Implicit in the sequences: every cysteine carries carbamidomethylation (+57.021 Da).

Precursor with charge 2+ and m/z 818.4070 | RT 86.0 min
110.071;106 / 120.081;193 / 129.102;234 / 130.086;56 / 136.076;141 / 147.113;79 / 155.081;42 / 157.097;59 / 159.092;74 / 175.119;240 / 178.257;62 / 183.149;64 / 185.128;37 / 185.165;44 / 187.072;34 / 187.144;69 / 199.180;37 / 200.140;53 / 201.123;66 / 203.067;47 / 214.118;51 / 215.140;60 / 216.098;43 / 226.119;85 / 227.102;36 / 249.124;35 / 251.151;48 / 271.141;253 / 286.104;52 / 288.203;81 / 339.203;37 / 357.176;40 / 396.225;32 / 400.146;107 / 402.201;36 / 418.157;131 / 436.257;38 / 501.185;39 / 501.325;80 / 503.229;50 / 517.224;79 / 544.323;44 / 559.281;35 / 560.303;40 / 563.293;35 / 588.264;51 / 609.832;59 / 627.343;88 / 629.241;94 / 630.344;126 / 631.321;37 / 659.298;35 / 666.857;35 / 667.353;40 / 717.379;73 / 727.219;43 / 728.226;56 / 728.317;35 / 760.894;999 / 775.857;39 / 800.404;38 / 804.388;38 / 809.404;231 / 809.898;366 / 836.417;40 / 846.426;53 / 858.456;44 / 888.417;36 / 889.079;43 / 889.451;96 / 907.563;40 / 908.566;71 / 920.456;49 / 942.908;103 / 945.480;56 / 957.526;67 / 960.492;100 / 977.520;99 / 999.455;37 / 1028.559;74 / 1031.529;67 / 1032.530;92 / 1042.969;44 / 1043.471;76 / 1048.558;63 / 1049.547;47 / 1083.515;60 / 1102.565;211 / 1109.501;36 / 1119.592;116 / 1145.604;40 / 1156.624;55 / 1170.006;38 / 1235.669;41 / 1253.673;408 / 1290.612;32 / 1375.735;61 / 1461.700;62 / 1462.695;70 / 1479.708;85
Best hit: DSTNVAAAFEEAVRR
Certainty: near certain, 99%
Mods: none
Formula: C68H110N22O25
Precursor mass error: -1.1 ppm
Matched intensity: 46%
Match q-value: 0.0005
Order not fixed by the main ion series: A8-E11, A12-R14
Ions assigned: imm F = 120.081 | y1 = 175.119 | b2 = 203.067 | internal-NV = 214.118 | internal-TN = 216.098 | b3-H2O = 286.104 | b4-H2O = 400.146 | internal-STNV = 402.201 | b4 = 418.157 | y4 = 501.325 | b5 = 517.224 | y10²⁺ = 560.303 | b6 = 588.264 | y11²⁺ = 609.832 | b7 = 659.298 | y12²⁺ = 666.857 | y12²⁺ 13C = 667.353 | y13²⁺ = 717.379 | y14²⁺ = 760.894 | precursor-H2O²⁺ = 809.404 | precursor-NH3²⁺ = 809.898 | y7-NH3 = 889.451 | y8-NH3 = 960.492 | y8 = 977.520 | y9-NH3 = 1031.529 | y9 = 1048.558 | y10-NH3 = 1102.565 | y10 = 1119.592 | b14 = 1461.700 | b14 13C = 1462.695
Probable co-eluting peptide: GVNLPGAAVDLPAVSEK, charge 2, m/z 818.95; its peaks: y1 = 147.113 | b2 = 157.097 | b3 = 271.141 | y6 = 630.344 | y8 = 858.456 | y9 = 957.526 | y10 = 1028.559 | y12 = 1156.624 | y13 = 1253.673

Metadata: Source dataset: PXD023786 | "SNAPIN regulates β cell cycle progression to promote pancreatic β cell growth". The biological source of the sample is Mus musculus. Conditions of this sample: strain: Min6; material: pancreatic beta cell line cells; treatment: anti-Flag pull-down; extract: Flag immunoprecipitation eluate. Cleaved with trypsin. The mass spectrometer used was Orbitrap Fusion Lumos, with HCD as the fragmentation method.